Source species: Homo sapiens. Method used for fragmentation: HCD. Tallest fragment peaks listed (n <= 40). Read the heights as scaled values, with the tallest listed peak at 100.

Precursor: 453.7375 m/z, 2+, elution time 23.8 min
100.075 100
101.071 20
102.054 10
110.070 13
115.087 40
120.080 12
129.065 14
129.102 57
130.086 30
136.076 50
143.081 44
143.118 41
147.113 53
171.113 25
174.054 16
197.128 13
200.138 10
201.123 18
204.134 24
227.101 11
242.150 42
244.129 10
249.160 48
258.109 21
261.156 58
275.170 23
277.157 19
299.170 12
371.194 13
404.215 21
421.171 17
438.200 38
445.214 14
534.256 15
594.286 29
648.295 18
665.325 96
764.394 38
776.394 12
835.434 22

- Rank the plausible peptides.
  #1 (+43.01)-VVAGDFGAK (very high, 99%)

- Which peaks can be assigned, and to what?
  665.325 = y7 | 129.102 = y1-H2O | 147.113 = y1 | 143.081 = b1 | 242.150 = b2 | 115.087 = a1 | 764.394 = y8 | 130.086 = y1-NH3 | 594.286 = y6 | 275.170 = y3 | 648.295 = y7-NH3 | 201.123 = y2-NH3 | 120.080 = imm F | 200.138 = y2-H2O